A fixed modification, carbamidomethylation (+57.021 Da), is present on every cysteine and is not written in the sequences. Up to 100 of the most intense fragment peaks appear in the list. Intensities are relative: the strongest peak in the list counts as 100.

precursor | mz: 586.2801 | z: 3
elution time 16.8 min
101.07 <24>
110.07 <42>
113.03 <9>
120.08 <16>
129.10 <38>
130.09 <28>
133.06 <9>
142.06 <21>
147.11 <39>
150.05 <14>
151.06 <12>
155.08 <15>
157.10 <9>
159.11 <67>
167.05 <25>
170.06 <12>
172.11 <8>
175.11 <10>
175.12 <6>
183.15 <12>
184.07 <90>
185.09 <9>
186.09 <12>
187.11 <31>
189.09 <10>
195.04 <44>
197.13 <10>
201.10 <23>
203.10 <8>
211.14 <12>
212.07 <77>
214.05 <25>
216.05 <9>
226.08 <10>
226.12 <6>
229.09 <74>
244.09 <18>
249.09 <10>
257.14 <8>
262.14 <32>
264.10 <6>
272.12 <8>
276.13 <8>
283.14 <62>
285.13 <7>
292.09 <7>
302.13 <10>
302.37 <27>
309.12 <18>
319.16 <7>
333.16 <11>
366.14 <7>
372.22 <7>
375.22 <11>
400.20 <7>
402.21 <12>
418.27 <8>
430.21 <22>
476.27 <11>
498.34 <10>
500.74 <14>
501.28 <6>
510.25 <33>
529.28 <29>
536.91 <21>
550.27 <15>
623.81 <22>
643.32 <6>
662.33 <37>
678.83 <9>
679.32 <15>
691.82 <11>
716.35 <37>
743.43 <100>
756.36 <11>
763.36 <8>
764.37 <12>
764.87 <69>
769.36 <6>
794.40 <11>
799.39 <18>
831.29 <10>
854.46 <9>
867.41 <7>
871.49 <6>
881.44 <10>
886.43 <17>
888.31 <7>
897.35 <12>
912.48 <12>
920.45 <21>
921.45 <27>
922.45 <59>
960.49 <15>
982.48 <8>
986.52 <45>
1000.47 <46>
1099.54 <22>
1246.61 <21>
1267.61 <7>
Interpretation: NNPGQFVNSHGETLDK (confidence 99%)
Modifications: none
Formula: C74H113N23O27
Theoretical neutral mass: 1755.8176 Da
Fragment annotation: 101.07: immonium Q, 110.07: immonium H, 120.08: immonium F, 129.10: y1-H2O, 130.09: y1-NH3, 147.11: y1, 201.10: a2, 212.07: b2-NH3, 229.09: b2, 262.14: y2, 283.14: internal PGQ, 309.12: b3-NH3, 333.16: internal GQF, 366.14: b4-NH3, 375.22: y3, 400.20: y7++, 430.21: internal PGQF, 476.27: y4, 500.74: y9++, 510.25: y14+++, 529.28: internal PGQFV, 550.27: y10++, 623.81: y11++, 643.32: internal PGQFVN, 662.33: y6, 678.83: y12-H2O++, 679.32: y12-NH3++, 716.35: y13++, 756.36: y14-NH3++, 764.87: y14++, 799.39: y7, 886.43: y8, 1000.47: y9, 1099.54: y10, 1246.61: y11

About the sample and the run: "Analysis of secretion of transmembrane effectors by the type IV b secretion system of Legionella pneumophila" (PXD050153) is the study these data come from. The sample originates from Legionella pneumophila. The protease used was trypsin. Which instrument and fragmentation? Q Exactive and HCD.